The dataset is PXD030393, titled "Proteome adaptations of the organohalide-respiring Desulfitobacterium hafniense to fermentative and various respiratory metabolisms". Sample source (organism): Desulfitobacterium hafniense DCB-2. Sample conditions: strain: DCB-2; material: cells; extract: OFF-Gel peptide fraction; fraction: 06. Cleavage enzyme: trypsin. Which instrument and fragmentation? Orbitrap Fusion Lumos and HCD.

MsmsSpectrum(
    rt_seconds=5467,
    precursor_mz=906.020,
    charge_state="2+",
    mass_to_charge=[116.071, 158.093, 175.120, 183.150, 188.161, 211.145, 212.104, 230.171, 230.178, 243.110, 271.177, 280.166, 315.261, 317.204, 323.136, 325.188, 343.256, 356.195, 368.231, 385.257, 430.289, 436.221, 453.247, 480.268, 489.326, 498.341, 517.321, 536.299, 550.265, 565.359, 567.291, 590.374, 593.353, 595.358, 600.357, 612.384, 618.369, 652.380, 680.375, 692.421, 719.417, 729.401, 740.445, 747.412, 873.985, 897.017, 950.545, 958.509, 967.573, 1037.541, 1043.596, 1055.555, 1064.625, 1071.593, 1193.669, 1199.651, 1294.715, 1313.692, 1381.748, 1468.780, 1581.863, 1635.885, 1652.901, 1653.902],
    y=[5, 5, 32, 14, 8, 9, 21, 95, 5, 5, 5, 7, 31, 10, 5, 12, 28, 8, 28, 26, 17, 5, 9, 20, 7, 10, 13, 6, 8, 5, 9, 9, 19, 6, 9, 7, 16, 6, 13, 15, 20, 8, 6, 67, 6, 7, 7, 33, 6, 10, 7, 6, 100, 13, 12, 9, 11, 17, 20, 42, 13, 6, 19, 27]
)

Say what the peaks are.
ion	m/z
y1-17	158.093
y1	175.120
internal IP-28	183.150
internal IP	211.145
internal PN	212.104
intact tag	230.171
internal QN	243.110
y2-17	271.177
a1	315.261
internal PNL	325.188
b1	343.256
internal NLQ	356.195
y3-17	368.231
y3	385.257
b2	430.289
internal PNLQ	453.247
a3	489.326
y4	498.341
b3	517.321
internal PNLQN	567.291
a4	590.374
y5-17	595.358
b4-18	600.357
y5	612.384
b4	618.369
internal PNLQNI	680.375
a5	719.417
b5-18	729.401
y6	740.445
b5	747.412
precursor-18^2	897.017
y8-17	950.545
b7	958.509
y8	967.573
a8	1043.596
y9	1064.625
b8	1071.593
y10	1193.669
b9	1199.651
y11	1294.715
b10	1313.692
y12	1381.748
y13	1468.780

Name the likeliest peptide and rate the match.
[+229.1629]-LSSTEPNLQNIPIR
Probability: 0.99
Next best: n/a

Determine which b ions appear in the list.
b1, b2, b3, b4, b5, b7, b8, b9 and b10.

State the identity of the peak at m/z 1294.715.
The ion y11 gives the peak at m/z 1294.715; it corresponds to the last 11 residues (TEPNLQNIPIR), charge 1+.

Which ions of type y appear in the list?
y1, y3, y4, y5, y6, y8, y9, y10, y11, y12 and y13.